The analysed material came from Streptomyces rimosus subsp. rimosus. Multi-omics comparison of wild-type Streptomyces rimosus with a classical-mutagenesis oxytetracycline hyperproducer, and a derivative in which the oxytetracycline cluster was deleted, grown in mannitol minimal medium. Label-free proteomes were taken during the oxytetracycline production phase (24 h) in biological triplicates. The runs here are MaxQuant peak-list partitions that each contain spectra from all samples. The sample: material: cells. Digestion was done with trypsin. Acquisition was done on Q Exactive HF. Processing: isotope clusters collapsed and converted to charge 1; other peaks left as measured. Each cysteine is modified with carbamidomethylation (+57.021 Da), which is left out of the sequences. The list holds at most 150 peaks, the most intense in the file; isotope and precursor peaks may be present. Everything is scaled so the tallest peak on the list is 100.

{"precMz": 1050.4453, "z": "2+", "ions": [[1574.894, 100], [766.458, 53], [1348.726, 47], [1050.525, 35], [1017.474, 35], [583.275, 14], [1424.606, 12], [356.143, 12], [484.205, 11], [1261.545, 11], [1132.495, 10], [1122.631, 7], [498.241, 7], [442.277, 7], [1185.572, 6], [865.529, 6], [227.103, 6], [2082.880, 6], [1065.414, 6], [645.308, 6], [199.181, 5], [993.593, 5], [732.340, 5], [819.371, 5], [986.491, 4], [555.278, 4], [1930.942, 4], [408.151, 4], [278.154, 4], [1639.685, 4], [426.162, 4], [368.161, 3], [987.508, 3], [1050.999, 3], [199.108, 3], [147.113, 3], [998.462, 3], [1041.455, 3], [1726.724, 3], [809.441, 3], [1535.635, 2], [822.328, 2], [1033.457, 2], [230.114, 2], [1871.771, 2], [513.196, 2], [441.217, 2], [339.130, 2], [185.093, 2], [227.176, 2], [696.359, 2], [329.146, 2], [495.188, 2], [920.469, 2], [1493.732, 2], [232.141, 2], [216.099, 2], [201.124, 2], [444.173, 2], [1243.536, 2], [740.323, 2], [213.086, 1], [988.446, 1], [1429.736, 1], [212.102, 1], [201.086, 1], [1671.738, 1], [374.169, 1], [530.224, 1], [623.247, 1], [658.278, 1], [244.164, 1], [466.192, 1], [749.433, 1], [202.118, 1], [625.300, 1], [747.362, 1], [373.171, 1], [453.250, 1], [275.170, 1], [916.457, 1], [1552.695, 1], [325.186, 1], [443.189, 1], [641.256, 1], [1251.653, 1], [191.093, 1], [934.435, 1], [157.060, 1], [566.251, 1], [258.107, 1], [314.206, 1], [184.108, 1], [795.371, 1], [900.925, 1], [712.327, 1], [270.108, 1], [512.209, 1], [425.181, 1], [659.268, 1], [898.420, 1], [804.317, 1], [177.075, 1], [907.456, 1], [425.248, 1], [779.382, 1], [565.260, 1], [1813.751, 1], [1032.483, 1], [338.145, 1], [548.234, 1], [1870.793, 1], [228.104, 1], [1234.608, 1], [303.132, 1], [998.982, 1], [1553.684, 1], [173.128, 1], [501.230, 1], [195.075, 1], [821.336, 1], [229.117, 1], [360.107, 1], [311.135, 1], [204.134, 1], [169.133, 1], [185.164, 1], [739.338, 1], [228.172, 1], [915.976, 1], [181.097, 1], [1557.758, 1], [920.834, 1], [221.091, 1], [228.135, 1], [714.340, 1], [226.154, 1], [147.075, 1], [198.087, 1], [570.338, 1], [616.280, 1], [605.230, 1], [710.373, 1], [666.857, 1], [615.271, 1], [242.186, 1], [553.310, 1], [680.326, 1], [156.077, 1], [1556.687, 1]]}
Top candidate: QTGSSSQYEDPTSSFGYMK 99%
PTMs: none; Chemical formula: C89H130N22O35S; Intensity explained: 24%; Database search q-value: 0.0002; Protein: LppX_LprAFG lipoprotein (SRIMR7_37200, A0ABY3ZDB8); Position in protein: 151-169; Measured neutral mass: 2098.876 Da; Order not shown by the fragments: Q1-T2, P11-T12
Ion assignments: 1017.474 = y9, 1424.606 = y12, 1261.545 = y11, 1132.495 = y10, 498.241 = y4, 1065.414 = b10-H2O, 645.308 = y5, 732.340 = y6, 819.371 = y7, 278.154 = y2, 1639.685 = y14, 368.161 = internal FGY, 147.113 = y1, 1726.724 = y15, 1535.635 = y13-NH3, 822.328 = b8-NH3, 230.114 = b2, 441.217 = y3, 444.173 = b5-NH3, 1243.536 = y11-H2O, 213.086 = b2-NH3, 212.102 = b2-H2O, 374.169 = b4, 530.224 = b6-H2O, 658.278 = b7-H2O, 466.192 = internal SSQY, 202.118 = a2, 373.171 = internal PTSS, 443.189 = b5-H2O, 270.108 = b3-NH3, 659.268 = b7-NH3, 1813.751 = y16, 548.234 = b6, 1870.793 = y17, 303.132 = internal SSQ, 821.336 = b8-H2O